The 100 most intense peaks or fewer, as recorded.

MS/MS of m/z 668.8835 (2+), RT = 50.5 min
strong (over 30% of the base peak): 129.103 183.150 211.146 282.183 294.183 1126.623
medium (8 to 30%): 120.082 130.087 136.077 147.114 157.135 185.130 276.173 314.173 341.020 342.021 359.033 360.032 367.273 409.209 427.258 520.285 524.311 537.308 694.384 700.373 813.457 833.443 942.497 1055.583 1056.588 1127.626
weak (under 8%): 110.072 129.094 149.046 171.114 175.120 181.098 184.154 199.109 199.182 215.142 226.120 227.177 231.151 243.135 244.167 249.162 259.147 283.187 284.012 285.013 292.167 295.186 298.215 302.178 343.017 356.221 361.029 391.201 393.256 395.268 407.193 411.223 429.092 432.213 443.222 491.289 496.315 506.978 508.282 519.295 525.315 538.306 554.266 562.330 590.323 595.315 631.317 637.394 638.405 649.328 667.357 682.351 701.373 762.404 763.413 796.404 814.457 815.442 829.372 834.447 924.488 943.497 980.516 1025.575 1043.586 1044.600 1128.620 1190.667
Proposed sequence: PIALELYKDFK [very high, 99%]
Molecular formula: C65H101N13O17; Precursor mass error: +6.4 ppm; Bonds covered: 9 of 10; From protein: HBS1-like protein (HBS1L, Q9Y450); Taxon: Homo sapiens
Marked peaks:
imm F: 120.082
y1-18: 129.103
y1-17: 130.087
imm Y: 136.077
y1: 147.114
internal-IA-28: 157.135
a2: 183.150
a2 iso1: 184.154
internal-IA: 185.130
b2: 211.146
internal-LE-28: 215.142
internal-LE: 243.135
y2-18: 276.173
b3: 282.183
b3 iso1: 283.187
internal-YK: 292.167
y2: 294.183
y2 iso1: 295.186
internal-IAL: 298.215
internal-ALE: 314.173
internal-LEL: 356.221
a4: 367.273
y3-18: 391.201
b4: 395.268
internal-YKD: 407.193
y3: 409.209
internal-IALE: 427.258
a5: 496.315
y4-18: 519.295
y4-17: 520.285
b5: 524.311
b5 iso1: 525.315
y4: 537.308
y4 iso1: 538.306
internal-YKDF: 554.266
b6: 637.394
y5: 700.373
y5 iso1: 701.373
y6: 813.457
y6 iso1: 814.457
y7-18: 924.488
y7: 942.497
y7 iso1: 943.497
b9-18: 1025.575
b9: 1043.586
y8: 1055.583
y8 iso1: 1056.588
y9: 1126.623
y9 iso1: 1127.626
y9 iso2: 1128.620

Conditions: organism=Homo sapiens. Protease: trypsin. Fragmentation was done with HCD.